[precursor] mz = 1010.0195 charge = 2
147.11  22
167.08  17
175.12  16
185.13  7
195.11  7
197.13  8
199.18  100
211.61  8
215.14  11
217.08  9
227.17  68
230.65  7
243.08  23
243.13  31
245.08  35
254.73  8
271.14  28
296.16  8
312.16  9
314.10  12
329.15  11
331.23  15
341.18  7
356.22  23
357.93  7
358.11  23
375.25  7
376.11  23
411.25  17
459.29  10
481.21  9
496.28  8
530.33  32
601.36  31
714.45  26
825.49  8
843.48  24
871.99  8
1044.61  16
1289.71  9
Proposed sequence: IIEMDESSATVELAAQALK [secure, 99%]
Modified residues: none
Monoisotopic mass: 2018.0242 Da
Intensity explained: 69%
Bonds covered: 9 of 18
Residues whose order the peaks leave open: M4-V11, A17-L18
Interpreted peaks:
147.11 y1
331.23 y3
459.29 y4
530.33 y5
601.36 y6
714.45 y7
843.48 y8
227.17 b2
356.22 b3
199.18 a2
185.13 internal LA
215.14 internal IE-CO
217.08 internal ES
243.13 internal IE
245.08 internal DE
271.14 internal AAQ
358.11 internal EMD-H2O
376.11 internal EMD

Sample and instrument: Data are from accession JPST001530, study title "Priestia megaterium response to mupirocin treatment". organism=Priestia megaterium NBRC 15308 = ATCC 14581. Digestion: trypsin. Tandem mass spectra were obtained on Q Exactive.